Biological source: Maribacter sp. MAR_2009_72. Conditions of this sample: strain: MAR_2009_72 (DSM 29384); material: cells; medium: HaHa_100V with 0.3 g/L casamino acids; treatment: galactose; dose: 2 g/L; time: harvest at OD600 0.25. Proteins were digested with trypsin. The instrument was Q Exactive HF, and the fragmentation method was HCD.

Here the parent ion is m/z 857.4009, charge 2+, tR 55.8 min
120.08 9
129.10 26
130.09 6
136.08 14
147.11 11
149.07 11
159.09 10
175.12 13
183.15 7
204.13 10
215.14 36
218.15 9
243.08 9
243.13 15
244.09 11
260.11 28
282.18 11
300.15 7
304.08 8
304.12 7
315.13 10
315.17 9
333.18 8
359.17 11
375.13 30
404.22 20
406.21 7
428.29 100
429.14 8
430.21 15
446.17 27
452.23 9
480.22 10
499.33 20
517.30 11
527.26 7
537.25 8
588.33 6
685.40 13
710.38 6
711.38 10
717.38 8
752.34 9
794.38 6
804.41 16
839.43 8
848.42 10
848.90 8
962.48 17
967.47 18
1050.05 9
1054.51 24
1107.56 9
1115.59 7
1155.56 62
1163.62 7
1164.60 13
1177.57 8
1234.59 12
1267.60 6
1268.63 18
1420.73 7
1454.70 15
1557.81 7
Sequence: MQDAITSYSEALAEGK (high)
Modified residues: none; Elemental formula: C72H116N18O28S; Precursor error: -3.2 ppm; Backbone bonds with an ion: 14 of 15; Order not fixed by the main ion series: M1-Q2
Annotation: y1-H2O = 129.10, y1-NH3 = 130.09, immonium Y = 136.08, y1 = 147.11, y2 = 204.13, internal IT = 215.14, b2-NH3 = 243.08, internal QD = 244.09, b2 = 260.11, internal DAI = 300.15, internal QDA = 315.13, y3-H2O = 315.17, y3 = 333.18, b3 = 375.13, y4 = 404.22, b4-NH3 = 429.14, b4 = 446.17, y5 = 517.30, y6 = 588.33, y7 = 717.38, y8 = 804.41, p-NH3++ = 848.90, y9 = 967.47, y10 = 1054.51, y11 = 1155.56, y12 = 1268.63, y14 = 1454.70